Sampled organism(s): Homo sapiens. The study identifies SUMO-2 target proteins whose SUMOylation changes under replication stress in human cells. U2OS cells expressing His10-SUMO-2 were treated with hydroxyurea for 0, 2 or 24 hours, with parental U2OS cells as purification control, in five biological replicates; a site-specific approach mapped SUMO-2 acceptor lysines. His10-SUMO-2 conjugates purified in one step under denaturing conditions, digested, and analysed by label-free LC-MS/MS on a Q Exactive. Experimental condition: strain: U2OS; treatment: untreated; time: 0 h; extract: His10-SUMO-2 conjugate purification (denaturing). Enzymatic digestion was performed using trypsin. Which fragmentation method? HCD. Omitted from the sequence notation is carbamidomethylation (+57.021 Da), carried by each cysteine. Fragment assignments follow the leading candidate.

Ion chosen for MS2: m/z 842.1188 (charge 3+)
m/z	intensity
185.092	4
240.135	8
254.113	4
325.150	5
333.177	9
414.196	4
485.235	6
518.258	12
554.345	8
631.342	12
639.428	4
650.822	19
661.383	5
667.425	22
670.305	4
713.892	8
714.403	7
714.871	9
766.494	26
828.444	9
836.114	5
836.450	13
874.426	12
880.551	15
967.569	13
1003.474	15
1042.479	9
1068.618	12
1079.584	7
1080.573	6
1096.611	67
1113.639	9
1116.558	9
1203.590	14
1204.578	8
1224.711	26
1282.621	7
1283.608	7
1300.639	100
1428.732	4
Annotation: 333.177 y3, 518.258 y5, 631.342 y6, 874.426 y8, 1003.474 y9, 1116.558 y10, 1203.590 y11, 1300.639 y12, 650.822 y12^2, 1428.732 y13, 714.871 y13^2, 554.345 b4, 667.425 b5, 766.494 b6, 967.569 b8, 1096.611 b9, 1224.711 b10, 661.383 b11^2, 1282.621 y12-H2O, 1283.608 y12-NH3, 1079.584 b9-NH3, 639.428 a5, 1068.618 a9, 836.114 precursor-H2O^3, 836.450 precursor-NH3^3, 185.092 int(PS), 414.196 int(NELG), 670.305 int(PSLENE)
Best match: (carb)-LRLQIVNSEKPSLENELGQGEK
How sure: 99%
Mods: carbamylation on the N-terminus; Monoisotopic mass: 2523.3293 Da; Precursor error: +2.1 ppm; Share of listed intensity explained: 83%; Backbone bonds with an ion: 13 of 21; Source protein: Myb/SANT-like DNA-binding domain-containing protein 4 (MSANTD4, Q8NCY6); Position in protein: 264-285; Taxon: Homo sapiens; Order taken from the database: L1-Q4, N7-S8, N15-E16, G18-Q19, G20-K22